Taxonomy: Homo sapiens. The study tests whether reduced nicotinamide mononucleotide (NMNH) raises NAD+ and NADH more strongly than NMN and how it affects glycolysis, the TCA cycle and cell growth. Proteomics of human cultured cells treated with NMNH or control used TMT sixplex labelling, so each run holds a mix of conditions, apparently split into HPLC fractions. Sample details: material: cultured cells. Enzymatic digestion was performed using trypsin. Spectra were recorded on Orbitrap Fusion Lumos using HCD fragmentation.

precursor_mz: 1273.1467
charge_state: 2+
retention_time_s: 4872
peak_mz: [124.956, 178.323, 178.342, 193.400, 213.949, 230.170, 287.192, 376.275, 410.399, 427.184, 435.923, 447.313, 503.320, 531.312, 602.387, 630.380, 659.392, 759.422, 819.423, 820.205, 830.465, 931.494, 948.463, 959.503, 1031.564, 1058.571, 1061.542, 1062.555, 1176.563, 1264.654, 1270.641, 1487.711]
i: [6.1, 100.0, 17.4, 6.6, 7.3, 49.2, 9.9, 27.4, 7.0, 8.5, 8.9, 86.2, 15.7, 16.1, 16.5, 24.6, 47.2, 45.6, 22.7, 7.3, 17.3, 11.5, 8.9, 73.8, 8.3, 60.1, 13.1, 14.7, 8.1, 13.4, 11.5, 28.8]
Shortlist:
  [TMT6plex]-GPFVEAEVPDVDLEC[Carbamidomethyl]PDAK[TMT6plex] (almost certain)
Molecular formula: C107[13C]8H179N23[15N]2O37S; Calculated mass: 2544.2824 Da; Precursor mass error: -1.4 ppm; Intensity explained: 76%; Backbone bonds with an ion: 15 of 18; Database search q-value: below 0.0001; Source protein: Neuroblast differentiation-associated protein AHNAK (AHNAK, Q09666); Species: Homo sapiens; Observed mass: 2544.279 Da; Order not shown by the fragments: P2-F3, P9-D10, P16-D17
Matched peaks:
ion	m/z
y1	376.275
y2	447.313
y4	659.392
y5	819.423
y6	948.463
y7	1061.542
y8	1176.563
y11	1487.711
b1	287.192
b3	531.312
b4	630.380
b5	759.422
b6	830.465
b7	959.503
b8	1058.571
b10	1270.641
a3	503.320
a4	602.387
internal PDVD	427.184
tag ion	230.170
y7 M+1	1062.555